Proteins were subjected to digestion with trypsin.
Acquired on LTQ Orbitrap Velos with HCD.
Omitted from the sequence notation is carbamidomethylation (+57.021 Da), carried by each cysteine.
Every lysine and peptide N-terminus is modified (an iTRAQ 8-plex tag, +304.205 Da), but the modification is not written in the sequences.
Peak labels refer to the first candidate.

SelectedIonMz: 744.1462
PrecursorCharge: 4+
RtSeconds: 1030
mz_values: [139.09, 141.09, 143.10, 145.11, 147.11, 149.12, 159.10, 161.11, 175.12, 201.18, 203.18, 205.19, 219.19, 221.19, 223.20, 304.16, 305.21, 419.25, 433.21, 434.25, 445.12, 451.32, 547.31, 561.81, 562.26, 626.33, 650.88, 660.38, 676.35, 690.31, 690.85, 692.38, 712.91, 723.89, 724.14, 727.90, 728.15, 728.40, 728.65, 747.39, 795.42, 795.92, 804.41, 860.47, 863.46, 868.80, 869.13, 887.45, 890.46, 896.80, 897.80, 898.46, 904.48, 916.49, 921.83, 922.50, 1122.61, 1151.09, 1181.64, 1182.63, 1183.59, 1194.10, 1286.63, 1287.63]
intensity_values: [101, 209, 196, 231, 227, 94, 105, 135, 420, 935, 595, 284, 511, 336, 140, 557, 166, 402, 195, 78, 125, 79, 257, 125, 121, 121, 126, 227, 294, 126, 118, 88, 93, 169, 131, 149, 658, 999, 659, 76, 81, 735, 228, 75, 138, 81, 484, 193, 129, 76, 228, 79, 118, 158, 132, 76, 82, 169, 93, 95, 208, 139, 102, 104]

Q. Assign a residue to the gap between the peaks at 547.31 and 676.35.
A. It works out to 129.04, which fits glutamate (E) (residue mass 129.04).

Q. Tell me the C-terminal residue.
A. R, arginine.

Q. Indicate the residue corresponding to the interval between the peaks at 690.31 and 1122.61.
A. Spacing 432.30 -> lysine (K) with an iTRAQ 8-plex tag, residue mass 432.30.

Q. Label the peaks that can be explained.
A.
precursor-CH4SO(4+) M+1: 728.40
y10(2+): 795.92
precursor-CH4SO(4+) M+2: 728.65
precursor-CH4SO(4+): 728.15
y2: 304.16
y1: 175.12
b1: 419.25
b3: 676.35
b2: 547.31
b4: 804.41
y3: 433.21
b5-CH4SO: 887.45
whole tag: 305.21
y5: 690.31
y6(2+): 561.81
y7(2+): 626.33
y8(2+): 690.85
b6(2+): 692.38
y6: 1122.61
y9(2+): 747.39

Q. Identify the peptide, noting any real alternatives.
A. NQEQM[+15.9949]KPLEEKQEEER (almost certain, 99%)